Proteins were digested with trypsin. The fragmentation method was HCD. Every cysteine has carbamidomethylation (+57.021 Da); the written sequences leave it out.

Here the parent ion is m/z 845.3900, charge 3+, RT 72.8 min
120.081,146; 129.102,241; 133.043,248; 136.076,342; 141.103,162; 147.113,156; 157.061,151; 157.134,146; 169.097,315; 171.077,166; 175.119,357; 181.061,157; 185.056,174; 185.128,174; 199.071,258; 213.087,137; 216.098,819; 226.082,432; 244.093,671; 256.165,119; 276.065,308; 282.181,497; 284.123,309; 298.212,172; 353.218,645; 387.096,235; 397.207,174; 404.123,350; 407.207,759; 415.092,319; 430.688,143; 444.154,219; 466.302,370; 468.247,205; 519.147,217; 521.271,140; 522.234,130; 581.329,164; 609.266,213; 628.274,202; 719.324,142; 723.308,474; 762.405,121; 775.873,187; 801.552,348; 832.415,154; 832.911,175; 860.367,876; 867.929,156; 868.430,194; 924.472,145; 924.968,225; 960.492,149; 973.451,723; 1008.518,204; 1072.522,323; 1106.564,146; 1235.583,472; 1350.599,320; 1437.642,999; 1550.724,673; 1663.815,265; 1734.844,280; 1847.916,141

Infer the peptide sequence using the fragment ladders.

The uncharged mass of the precursor at m/z 845.3900 (3+) is 2533.148 Da.

From the C-terminus, the y series, with water plus one proton (19.018) as its origin:
y1 175.119: +156.101 = R
y3 407.207: +232.088 = possibly M + T
y4 522.234: +115.027 = maybe D
y5 609.266: +87.032 = S
y6 723.308: +114.042 = N
y7 860.367: +137.059 = H
y8 973.451: +113.084 = L/I
y9 1072.522: +99.071 = V
y10 1235.583: +163.061 = Y
y11 1350.599: +115.016 = D
y12 1437.642: +87.043 = S
y13 1550.724: +113.082 = L/I
y14 1663.815: +113.091 = L/I
y15 1734.844: +71.029 = A
y16 1847.916: +113.072 = L/I
The gap from the last y ion to the whole peptide (MH+) is 686.24, which corresponds to a gap, left open

From a start of one proton (1.007), the b ions read from the N-terminal end:
b2 244.093: +243.086 = possibly D + Q, or E + N, or G + W
b3 404.123: +160.030 = C(+57.02)
b4 519.147: +115.024 = D

From b 519.147, y 1847.916 and the neutral mass: 168.10 = possibly A + P

That gives <243.086>CD<168.10>LALLSDYVLHNS<115.027><232.088>R; these steps do not settle the rest. L stands for leucine or isoleucine, which have the same mass.

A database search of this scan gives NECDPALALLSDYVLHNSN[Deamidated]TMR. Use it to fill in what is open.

243.086 Da is NE, whose residues add up to 243.086.
168.10 Da is PA, whose residues add up to 168.090.
115.027 Da is N[Deamidated], whose residues add up to 115.027.
232.088 Da is TM, whose residues add up to 232.088.
The peptide's calculated mass is 2533.158 Da.

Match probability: 99%
Annotated peaks:
1437.642,y12
860.367,y7
216.098,a2
407.207,y3
973.451,y8
1550.724,y13
244.093,b2
353.218,PALA internal
282.181,PAL internal
723.308,y6
1235.583,y10
226.082,b2-H2O
466.302,PALAL internal
175.119,y1
404.123,b3
136.076,immonium Y
1072.522,y9
1350.599,y11
169.097,PA internal
284.123,DPA internal
276.065,CD internal
1734.844,y15
1663.815,y14
133.043,immonium C(cam)
387.096,b3-NH3
924.968,y16 2+ 13C
444.154,CDPA internal
519.147,b4
609.266,y5
1008.518,y18 2+
868.430,y15 2+ 13C
775.873,y13 2+
832.911,y14 2+ 13C
397.207,DPAL internal
185.128,AL internal
298.212,LAL internal
141.103,PA-CO internal
867.929,y15 2+
832.415,y14 2+
157.134,AL-CO internal
924.472,y16 2+
430.688,y7 2+
719.324,y12 2+
1847.916,y16
213.087,DP internal
522.234,y4
256.165,ALA internal